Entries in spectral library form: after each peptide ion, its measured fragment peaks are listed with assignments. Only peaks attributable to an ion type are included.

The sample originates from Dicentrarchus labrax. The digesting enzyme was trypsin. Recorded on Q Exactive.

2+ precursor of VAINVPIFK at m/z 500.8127
* (70.066 113) = immonium P
* (72.081 861) = immonium V
* (84.081 66) = immonium K-NH3
* (86.097 999) = immonium L/I
* (87.056 21) = immonium N
* (120.081 159) = immonium F
* (129.102 107) = y1-H2O
* (130.086 51) = y1-NH3
* (143.118 391) = a2
* (147.113 104) = y1
* (157.134 133) = int(AI-CO)
* (169.133 15) = int(VP-CO)
* (171.113 341) = b2
* (183.149 75) = int(PI-CO)
* (185.129 62) = int(AI)
* (186.124 38) = int(NV-CO)
* (197.129 34) = int(VP)
* (200.139 18) = int(IN-CO)
* (211.144 97) = int(PI)
* (214.119 42) = int(NV)
* (228.134 128) = int(IN)
* (276.171 27) = y2-H2O
* (284.196 25) = b3
* (294.181 225) = y2
* (299.171 72) = int(AIN)
* (311.171 22) = int(NVP)
* (327.202 29) = int(INV)
* (358.212 70) = int(PIF)
* (370.245 17) = a4
* (398.240 27) = b4
* (407.264 34) = y3
* (424.255 23) = int(INVP)
* (486.306 17) = y4-H2O
* (504.318 422) = y4
* (603.386 78) = y5
* (700.404 16) = y6-NH3
* (717.427 130) = y6
* (830.511 50) = y7
* (901.550 22) = y8
Assignment confidence: 0.99

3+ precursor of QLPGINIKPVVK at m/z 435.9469
* (129.103 999) = y1-H2O
* (130.087 463) = y1-NH3
* (147.113 464) = y1
* (214.155 692) = a2
* (224.140 324) = b2-H2O
* (242.150 112) = b2
* (246.182 366) = y2
* (268.166 157) = int(LPG)
* (285.155 106) = int(GIN)
* (296.197 168) = int(PVV)
* (325.223 86) = int(KPV)
* (378.213 102) = b4-H2O
* (382.208 286) = int(PGIN)
* (424.292 115) = y4-H2O
* (442.304 484) = y4
* (484.319 192) = y9++
* (495.293 102) = int(PGINI)
* (532.845 374) = y10++
* (570.397 279) = y5
* (605.342 83) = b6-H2O
* (623.388 79) = int(PGINIK)
* (797.526 199) = y7
Assignment confidence: 0.99

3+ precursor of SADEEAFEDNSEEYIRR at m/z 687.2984
* (159.077 719) = b2
* (175.119 395) = y1
* (274.103 526) = b3
* (374.120 385) = int(DEE)
* (533.767 510) = y8++
* (655.801 390) = y10++
* (729.333 486) = y11++
* (764.855 612) = y12++
* (765.356 999) = y12++ isotope
* (829.379 445) = y13++
* (829.878 772) = y13++ isotope
* (885.391 270) = y14-NH3++
* (893.899 535) = y14++
* (951.411 360) = y15++
Assignment confidence: 0.99

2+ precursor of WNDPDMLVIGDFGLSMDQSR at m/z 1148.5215
* (159.092 213) = immonium W
* (175.119 105) = y1
* (213.087 253) = int(DP)
* (262.151 58) = y2
* (284.104 91) = b2-NH3
* (301.129 57) = b2
* (328.114 118) = int(DPD)
* (344.127 291) = int(PDM)
* (373.183 35) = y3-NH3
* (390.210 401) = y3
* (399.130 166) = b3-NH3
* (416.156 90) = b3
* (442.158 29) = int(NDPD)
* (457.211 220) = int(PDML)
* (459.154 50) = int(DPDM)
* (505.236 84) = y4
* (556.280 183) = int(PDMLV)
* (611.210 83) = b5-NH3
* (636.276 54) = y5
* (669.365 31) = int(PDMLVI)
* (723.309 191) = y6
* (742.250 46) = b6-NH3
* (759.276 77) = b6
* (836.394 75) = y7
* (855.336 58) = b7-NH3
* (872.358 102) = b7
* (893.412 173) = y8
* (954.402 81) = b8-NH3
* (971.429 82) = b8
* (1040.483 541) = y9
* (1155.508 149) = y10
* (1194.522 36) = y11-H2O
* (1195.512 52) = y11-NH3
* (1212.532 999) = y11
* (1307.604 34) = y12-H2O
* (1325.616 913) = y12
* (1424.685 524) = y13
* (1537.774 230) = y14
* (1668.813 46) = y15
* (1669.809 78) = y15 isotope
* (1880.889 169) = y17
Assignment confidence: 0.99

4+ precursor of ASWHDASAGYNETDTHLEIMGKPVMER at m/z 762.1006
* (316.165 167) = y5++
* (435.201 132) = y3
* (482.217 64) = b4
* (534.270 63) = y4
* (597.241 119) = b5
* (614.296 51) = y5-NH3
* (631.323 999) = y5
* (668.279 117) = b6
* (720.378 56) = y12++
* (755.312 79) = b7
* (808.340 72) = b8-H2O
* (816.444 234) = y7
* (826.350 98) = b8
* (878.937 97) = y15++
* (883.369 342) = b9
* (934.463 60) = y16-H2O++
* (943.458 95) = y16++
* (947.478 164) = y8
* (993.412 75) = b18++
* (1000.481 57) = y17++
* (1000.984 83) = y17++ isotope
* (1018.440 64) = a10
* (1046.433 108) = b10
* (1060.562 128) = y9
* (1160.473 58) = b11
* (1189.604 161) = y10
* (1302.693 148) = y11
Assignment confidence: 0.99